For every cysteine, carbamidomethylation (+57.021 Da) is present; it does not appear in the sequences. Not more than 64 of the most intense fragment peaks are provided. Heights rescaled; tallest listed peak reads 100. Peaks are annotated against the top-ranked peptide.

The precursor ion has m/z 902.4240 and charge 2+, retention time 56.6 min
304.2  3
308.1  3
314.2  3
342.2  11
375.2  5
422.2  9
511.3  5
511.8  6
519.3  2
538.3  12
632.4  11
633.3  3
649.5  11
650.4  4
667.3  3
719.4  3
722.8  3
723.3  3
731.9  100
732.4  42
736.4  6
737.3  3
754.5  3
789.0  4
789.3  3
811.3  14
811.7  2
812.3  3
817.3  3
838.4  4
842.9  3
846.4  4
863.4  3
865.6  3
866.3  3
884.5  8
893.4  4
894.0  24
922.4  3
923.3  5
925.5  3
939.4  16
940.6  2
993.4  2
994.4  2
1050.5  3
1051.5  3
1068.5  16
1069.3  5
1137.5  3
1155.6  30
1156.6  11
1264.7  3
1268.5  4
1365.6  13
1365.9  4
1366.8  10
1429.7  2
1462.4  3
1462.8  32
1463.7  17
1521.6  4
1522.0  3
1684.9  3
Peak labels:
* 304.2 = y2
* 375.2 = y3
* 538.3 = y4
* 667.3 = y5
* 754.5 = y6
* 811.3 = y7
* 939.4 = y8
* 1068.5 = y9
* 1155.6 = y10
* 1268.5 = y11
* 1365.6 = y12
* 1462.8 = y13
* 731.9 = y13²⁺
* 789.0 = y14²⁺
* 817.3 = y15²⁺
* 342.2 = b4
* 649.5 = b7
* 736.4 = b8
* 865.6 = b9
* 993.4 = b10
* 1429.7 = b14
* 922.4 = y8-NH3
* 1051.5 = y9-NH3
* 422.2 = b5-NH3
* 519.3 = b6-NH3
* 632.4 = b7-NH3
* 719.4 = b8-NH3
* 314.2 = a4
* 633.3 = b7-NH3 13C
* 940.6 = y8 13C
* 1069.3 = y9 13C
* 1156.6 = y10 13C
* 1463.7 = y13 13C
ID: IGGNPPLSEQGSEYAER
Match confidence: 0.99
Modifications: none
Chemical formula: C76H118N22O29
Monoisotopic mass: 1802.8435 Da
Precursor mass error: -5.6 ppm
Bonds covered: 14 of 16
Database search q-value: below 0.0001
Protein match: 6-phosphofructo-2-kinase domain-containing protein (AB1Y20_020485, A0AB34JXP8)
Location: 350-366
Neutral mass: 1802.833 Da
Stretches of unproven order: I1-G2, E16-R17

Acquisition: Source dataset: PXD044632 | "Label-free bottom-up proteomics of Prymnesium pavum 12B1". Organism(s): Prymnesium parvum. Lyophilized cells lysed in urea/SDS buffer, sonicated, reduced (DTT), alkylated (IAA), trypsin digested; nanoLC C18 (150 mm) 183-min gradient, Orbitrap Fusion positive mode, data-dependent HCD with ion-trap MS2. The proteins underwent trypsin digestion. Spectra from Orbitrap Fusion, fragmentation method CID. MS2 resolution: low (0.5 m/z tolerance).